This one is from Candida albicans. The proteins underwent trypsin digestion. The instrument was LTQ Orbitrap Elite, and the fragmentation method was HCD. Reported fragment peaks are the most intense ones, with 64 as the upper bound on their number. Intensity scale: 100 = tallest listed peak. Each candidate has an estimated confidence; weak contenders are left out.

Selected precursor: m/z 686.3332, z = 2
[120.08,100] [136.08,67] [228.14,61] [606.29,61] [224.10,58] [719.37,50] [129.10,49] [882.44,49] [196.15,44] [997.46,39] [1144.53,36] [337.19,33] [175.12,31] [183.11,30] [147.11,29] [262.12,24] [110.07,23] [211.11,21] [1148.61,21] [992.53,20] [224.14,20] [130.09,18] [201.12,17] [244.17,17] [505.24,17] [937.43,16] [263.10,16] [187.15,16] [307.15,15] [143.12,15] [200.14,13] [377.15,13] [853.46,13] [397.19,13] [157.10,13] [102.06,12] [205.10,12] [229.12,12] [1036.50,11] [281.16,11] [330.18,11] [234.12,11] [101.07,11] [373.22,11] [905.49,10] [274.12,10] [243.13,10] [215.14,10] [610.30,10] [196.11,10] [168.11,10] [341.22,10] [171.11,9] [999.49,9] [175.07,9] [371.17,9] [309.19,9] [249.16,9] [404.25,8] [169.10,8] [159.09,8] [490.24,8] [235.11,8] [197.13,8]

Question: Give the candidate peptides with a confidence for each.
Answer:
1) LNFDYITSNER	99%

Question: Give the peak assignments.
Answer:
102.06 immonium E
120.08 immonium F
136.08 immonium Y
175.12 y1
187.15 int IT-28
197.13 int IT-18
200.14 a2
211.11 b2-17
215.14 int IT
228.14 b2
234.12 int NF-28
235.11 int FD-28
262.12 int NF
263.10 int FD
377.15 int NFD
505.24 y4
606.29 y5
719.37 y6
882.44 y7
937.43 b8-17
997.46 y8
1144.53 y9

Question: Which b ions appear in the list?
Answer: b2.